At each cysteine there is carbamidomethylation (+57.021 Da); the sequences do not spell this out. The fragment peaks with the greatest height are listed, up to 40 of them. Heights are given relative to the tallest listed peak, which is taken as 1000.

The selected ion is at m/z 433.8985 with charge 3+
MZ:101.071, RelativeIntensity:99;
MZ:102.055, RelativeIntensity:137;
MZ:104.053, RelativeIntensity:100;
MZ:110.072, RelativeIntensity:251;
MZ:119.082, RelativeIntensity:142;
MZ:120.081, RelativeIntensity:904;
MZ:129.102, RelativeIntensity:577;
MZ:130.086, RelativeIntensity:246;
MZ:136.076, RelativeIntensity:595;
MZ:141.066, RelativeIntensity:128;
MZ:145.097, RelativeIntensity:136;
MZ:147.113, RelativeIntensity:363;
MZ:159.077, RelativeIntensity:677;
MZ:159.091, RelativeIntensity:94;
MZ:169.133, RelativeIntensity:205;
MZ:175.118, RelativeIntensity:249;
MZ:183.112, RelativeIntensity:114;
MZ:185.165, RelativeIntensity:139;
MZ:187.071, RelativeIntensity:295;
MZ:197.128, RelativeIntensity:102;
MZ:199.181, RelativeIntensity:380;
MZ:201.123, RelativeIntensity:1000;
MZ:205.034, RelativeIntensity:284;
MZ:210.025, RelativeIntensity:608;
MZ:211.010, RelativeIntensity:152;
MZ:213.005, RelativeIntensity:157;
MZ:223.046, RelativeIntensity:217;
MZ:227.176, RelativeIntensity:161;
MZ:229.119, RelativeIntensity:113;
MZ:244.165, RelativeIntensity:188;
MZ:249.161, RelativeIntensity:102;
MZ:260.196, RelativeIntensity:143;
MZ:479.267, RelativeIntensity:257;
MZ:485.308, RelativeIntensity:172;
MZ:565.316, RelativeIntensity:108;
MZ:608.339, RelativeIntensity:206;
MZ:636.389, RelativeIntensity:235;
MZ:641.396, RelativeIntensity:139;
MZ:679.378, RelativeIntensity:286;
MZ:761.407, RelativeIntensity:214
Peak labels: 102.055 (immonium E), 129.102 (y1-H2O), 130.086 (y1-NH3), 147.113 (y1), 201.123 (a2), 229.119 (b2), 479.267 (y8(2+)), 761.407 (y6)
What it could be:
#1 DINPVKDELEK [0.90]
Modified residues: none; Chemical formula: C56H94N14O21; Monoisotopic mass: 1298.6718 Da; Precursor error: +1.4 ppm; Backbone bonds with an ion: 4 of 10; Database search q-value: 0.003; Neutral mass: 1298.674 Da

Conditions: Recorded for this sample: organism: human gut metagenome; material: feces; clinical group: healthy; extract: protein fraction from sequential DNA/RNA/protein extraction, in-gel tryptic digest. The sample was digested using trypsin. Spectra from Q Exactive HF.